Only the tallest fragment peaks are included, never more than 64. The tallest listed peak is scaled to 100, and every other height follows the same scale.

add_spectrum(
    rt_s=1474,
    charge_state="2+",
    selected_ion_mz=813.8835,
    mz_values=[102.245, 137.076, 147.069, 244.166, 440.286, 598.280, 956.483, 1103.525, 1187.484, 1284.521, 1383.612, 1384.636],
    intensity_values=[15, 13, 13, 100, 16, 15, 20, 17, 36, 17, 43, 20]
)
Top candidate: YTMQFSHYEPVPK (prob. 0.85)
Error: -1.5 ppm
Matched intensity: 71%
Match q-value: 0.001
Taxon: Eubacterium maltosivorans
Observed mass: 1625.752 Da
Termini: one end was not made by the enzyme
Order not shown by the fragments: Y1-F5, S6-E9, P12-K13
Marked peaks:
y2 244.17
y4 440.29
y8 956.48
b9 1187.48
b10 1284.52
b11 1383.61

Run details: Species: Eubacterium maltosivorans. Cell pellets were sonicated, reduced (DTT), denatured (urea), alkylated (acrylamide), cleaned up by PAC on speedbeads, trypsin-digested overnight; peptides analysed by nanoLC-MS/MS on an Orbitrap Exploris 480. Conditions of this sample: material: cells; medium: basal medium with 2.5 g/L peptone and 2.5 g/L yeast extract; time: late exponential phase. The digestion used trypsin. Mass spectrometer: Orbitrap Exploris 480. Fragmentation method: HCD.